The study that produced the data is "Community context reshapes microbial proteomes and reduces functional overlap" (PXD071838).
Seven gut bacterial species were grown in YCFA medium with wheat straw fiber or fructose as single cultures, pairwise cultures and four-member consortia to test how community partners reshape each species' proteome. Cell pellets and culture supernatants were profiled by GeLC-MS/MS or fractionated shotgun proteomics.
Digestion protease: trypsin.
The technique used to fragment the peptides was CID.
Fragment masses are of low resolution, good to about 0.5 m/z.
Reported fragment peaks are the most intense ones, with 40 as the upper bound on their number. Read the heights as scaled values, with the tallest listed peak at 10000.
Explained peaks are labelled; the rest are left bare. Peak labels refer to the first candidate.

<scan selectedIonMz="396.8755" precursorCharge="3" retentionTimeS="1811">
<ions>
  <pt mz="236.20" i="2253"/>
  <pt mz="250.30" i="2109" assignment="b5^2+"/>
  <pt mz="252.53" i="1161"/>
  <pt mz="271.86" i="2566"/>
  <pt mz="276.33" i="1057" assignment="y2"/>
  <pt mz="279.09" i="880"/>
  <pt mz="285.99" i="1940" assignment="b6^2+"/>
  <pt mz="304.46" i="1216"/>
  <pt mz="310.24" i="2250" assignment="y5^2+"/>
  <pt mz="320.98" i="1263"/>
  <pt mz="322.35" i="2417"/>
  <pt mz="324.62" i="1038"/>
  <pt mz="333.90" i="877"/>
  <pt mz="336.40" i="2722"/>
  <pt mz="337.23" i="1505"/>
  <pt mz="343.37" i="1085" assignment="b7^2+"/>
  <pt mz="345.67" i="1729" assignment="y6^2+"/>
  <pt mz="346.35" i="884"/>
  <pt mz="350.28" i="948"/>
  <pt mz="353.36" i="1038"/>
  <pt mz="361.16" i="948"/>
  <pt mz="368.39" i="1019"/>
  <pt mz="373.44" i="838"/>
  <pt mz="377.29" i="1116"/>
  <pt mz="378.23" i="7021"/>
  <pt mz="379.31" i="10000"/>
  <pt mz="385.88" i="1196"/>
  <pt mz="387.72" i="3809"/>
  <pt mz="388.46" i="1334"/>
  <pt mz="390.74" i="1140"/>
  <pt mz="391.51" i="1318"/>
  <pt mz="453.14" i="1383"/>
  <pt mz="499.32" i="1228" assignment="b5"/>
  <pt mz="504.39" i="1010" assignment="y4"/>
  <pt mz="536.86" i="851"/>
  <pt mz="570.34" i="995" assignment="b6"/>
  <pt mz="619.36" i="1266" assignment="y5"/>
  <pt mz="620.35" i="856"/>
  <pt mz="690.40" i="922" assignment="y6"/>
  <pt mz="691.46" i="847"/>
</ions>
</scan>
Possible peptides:
- AKDLAADLDEK (0.99)
Calculated mass: 1187.6034 Da
Matched intensity: 22%
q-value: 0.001
Protein match: Electron transfer flavoprotein alpha subunit (SAMN02745229_03518, A0A1M6DFY9)
Residues: 31-41
Protein's organism: Butyrivibrio fibrisolvens
Neutral mass: 1187.605 Da
Order not shown by the fragments: A1-A5, L8-D9, E10-K11